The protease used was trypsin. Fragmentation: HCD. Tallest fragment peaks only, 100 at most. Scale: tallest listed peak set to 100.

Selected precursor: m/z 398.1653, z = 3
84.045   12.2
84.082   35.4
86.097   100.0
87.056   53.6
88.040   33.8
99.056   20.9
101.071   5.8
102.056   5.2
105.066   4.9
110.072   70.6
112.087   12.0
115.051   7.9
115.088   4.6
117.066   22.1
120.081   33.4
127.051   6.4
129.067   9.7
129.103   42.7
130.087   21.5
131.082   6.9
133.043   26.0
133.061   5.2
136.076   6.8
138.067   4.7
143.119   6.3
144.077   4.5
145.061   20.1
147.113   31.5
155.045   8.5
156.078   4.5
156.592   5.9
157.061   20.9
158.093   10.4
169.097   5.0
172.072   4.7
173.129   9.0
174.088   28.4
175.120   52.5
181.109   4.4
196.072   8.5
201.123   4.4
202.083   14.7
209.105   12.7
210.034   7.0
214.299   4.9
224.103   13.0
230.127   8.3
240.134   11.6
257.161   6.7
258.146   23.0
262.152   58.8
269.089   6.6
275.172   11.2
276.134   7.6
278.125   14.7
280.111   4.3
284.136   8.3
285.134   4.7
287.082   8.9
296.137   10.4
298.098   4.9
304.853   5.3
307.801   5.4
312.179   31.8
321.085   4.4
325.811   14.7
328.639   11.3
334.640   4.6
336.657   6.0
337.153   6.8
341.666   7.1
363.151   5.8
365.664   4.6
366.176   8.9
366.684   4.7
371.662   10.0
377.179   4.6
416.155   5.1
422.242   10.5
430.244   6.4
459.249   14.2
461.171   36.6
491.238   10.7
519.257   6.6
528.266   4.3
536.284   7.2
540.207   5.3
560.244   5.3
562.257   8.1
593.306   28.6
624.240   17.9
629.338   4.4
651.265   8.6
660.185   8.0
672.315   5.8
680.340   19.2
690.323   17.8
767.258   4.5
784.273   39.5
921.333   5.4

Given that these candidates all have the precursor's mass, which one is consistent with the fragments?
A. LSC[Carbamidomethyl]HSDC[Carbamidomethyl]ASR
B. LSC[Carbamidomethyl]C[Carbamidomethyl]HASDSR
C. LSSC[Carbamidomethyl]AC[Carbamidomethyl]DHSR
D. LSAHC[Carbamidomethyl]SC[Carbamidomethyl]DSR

D
b and y ions that find a matching peak: 4 for A, 7 for B, 4 for C and 9 for D.

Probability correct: 99%
Ions assigned: {"175.120": "y1+", "262.152": "y2+", "377.179": "y3+", "624.240": "y5+", "784.273": "y6+", "921.333": "y7+", "461.171": "y7++", "540.207": "y9++", "201.123": "b2+", "158.093": "y1-NH3+", "173.129": "a2+", "278.125": "int. SAH-H2O", "296.137": "int. SAH", "86.097": "imm. L/I", "88.040": "imm. D", "110.072": "imm. H", "112.087": "imm. R-NH3", "133.043": "imm. C(cam)"}